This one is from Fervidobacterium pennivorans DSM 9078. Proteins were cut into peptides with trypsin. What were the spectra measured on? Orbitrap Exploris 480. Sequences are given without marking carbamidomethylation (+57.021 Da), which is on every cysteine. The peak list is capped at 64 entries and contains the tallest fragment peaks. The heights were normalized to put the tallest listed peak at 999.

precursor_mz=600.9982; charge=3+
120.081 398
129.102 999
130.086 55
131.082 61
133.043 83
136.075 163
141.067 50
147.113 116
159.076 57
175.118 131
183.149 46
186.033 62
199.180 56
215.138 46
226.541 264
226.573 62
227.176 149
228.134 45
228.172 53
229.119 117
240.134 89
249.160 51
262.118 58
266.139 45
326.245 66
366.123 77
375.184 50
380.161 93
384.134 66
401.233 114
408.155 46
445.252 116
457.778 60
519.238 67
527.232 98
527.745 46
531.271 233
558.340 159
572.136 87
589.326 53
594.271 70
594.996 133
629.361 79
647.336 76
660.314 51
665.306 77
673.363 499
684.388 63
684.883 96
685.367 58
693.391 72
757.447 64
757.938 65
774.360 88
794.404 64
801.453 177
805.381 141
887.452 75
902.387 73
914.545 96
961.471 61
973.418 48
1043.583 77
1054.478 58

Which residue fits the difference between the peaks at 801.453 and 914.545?
The peaks are 113.092 apart, matching leucine or isoleucine (L/I) with residue mass 113.084.

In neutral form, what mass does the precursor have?
Subtract 1.00728 from the m/z and multiply the result by 3: 1799.973 Da.

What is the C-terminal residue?
R = arginine.

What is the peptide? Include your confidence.
GTEKQTLELKDLAQAR - almost certain

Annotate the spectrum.
y1 175.118; y4 445.252; y5 558.340; y6 673.363; y7 801.453; y7²⁺ 401.233; y8 914.545; y8²⁺ 457.778; y9 1043.583; y11²⁺ 629.361; y12²⁺ 693.391; y13²⁺ 757.447; b2 159.076; b8 887.452; y12-H2O²⁺ 684.388; y12-NH3²⁺ 684.883; b2-H2O 141.067; a2 131.082; parent-H2O³⁺ 594.996

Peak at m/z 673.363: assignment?
The annotation at m/z 673.363 is y6, which stands for the last 6 residues (DLAQAR), charge 1+.

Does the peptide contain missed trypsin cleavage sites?
2 altogether: after K4 and K10.

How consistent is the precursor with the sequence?
The calculated m/z equals 600.9987; accordingly, the error equals -0.8 ppm.

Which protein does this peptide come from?
Periplasmic protein involved in polysaccharide export (Ferpe_0100, H9U9R9), residues 1002 to 1017.